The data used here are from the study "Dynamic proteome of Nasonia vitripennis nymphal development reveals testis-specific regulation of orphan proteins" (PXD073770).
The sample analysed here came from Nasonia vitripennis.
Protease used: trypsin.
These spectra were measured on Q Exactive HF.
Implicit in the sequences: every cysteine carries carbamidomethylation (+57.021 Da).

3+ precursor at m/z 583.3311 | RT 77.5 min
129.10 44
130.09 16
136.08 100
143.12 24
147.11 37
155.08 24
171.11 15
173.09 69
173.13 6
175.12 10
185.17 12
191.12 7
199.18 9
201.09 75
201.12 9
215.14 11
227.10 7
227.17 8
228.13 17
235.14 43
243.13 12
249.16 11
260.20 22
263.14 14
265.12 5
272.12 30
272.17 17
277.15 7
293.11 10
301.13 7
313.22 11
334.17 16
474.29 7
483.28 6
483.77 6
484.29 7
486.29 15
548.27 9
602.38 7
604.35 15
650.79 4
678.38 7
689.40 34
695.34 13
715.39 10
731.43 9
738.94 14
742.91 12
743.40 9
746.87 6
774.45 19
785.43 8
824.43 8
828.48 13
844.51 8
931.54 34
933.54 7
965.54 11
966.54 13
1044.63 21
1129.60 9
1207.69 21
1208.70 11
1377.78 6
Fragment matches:
ion	m/z
y1-H2O	129.10
y1-NH3	130.09
Imm-Y	136.08
int. AV-CO	143.12
y1	147.11
int. AV	171.11
a2	173.09
int. LS-CO	173.13
b2	201.09
int. LS	201.12
int. LE-CO	215.14
int. AVG	228.13
int. LE	243.13
int. LY-CO	249.16
y2	260.20
b3	272.12
int. LY	277.15
int. GLY	334.17
y4	474.29
y5	602.38
y10^2	604.35
y12^2	689.40
y6	731.43
y13^2	738.94
y14^2	774.45
y7	844.51
y8	931.54
y9	1044.63
y10	1207.69
y12	1377.78
Possible identities:
  AEAVGLYLSLEKDVIK (prob. 99%)
Mods: none
Molecular formula: C80H134N18O25
Theoretical neutral mass: 1746.9768 Da
Precursor error: -3.0 ppm
Backbone bonds with an ion: 12 of 15
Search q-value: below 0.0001
Protein: Dipeptidyl peptidase 3 (100117644, A0A7M7H393)
Position in protein: 562-577
Measured neutral mass: 1746.971 Da
Order taken from the database: A1-E2, G5-L6, D13-V14